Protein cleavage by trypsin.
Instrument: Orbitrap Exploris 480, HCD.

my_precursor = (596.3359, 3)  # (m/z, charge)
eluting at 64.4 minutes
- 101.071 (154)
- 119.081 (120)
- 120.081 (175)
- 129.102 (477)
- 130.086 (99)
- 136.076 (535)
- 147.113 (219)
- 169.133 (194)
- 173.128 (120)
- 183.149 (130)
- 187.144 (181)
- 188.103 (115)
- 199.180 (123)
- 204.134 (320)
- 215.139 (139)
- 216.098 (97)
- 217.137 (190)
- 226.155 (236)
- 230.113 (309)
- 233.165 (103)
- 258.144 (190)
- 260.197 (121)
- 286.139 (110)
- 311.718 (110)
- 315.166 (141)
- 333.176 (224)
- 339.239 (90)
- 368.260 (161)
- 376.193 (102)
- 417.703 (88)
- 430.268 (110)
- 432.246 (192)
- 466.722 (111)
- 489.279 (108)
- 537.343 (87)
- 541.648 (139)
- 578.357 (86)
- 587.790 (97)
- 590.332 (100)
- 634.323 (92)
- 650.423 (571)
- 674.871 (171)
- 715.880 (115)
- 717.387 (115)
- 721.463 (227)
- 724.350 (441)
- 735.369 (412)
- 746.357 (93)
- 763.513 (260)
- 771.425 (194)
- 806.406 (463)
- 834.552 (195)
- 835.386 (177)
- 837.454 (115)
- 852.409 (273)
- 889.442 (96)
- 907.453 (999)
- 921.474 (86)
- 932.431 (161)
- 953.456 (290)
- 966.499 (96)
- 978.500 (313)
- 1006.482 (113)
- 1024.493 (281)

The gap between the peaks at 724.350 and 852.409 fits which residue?
The spacing comes out at 128.059. That corresponds to glutamine (Q), residue mass 128.059.

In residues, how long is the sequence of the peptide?
Its length is 16 residues.

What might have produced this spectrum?
LPKPTLIATQEYVEGK
Match probability: 0.99

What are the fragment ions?
  147.113 y1
  204.134 y2
  333.176 y3
  432.246 y4
  724.350 y6
  852.409 y7
  953.456 y8
  1024.493 y9
  837.454 y15(2+)
  339.239 b3
  537.343 b5
  650.423 b6
  763.513 b7
  129.102 y1-H2O
  130.086 y1-NH3
  315.166 y3-H2O
  835.386 y7-NH3
  417.703 y7-H2O(2+)
  1006.482 y9-H2O
  715.880 y13-H2O(2+)
  183.149 a2
  590.332 p-H2O(3+)
  101.071 imm. Q
  136.076 imm. Y
Likely interfering peptide: DGITATQMDIK (2+, m/z 596.80): y2 260.197, b3 286.139, y5 634.323, y6 735.369, y7 806.406, y8 907.453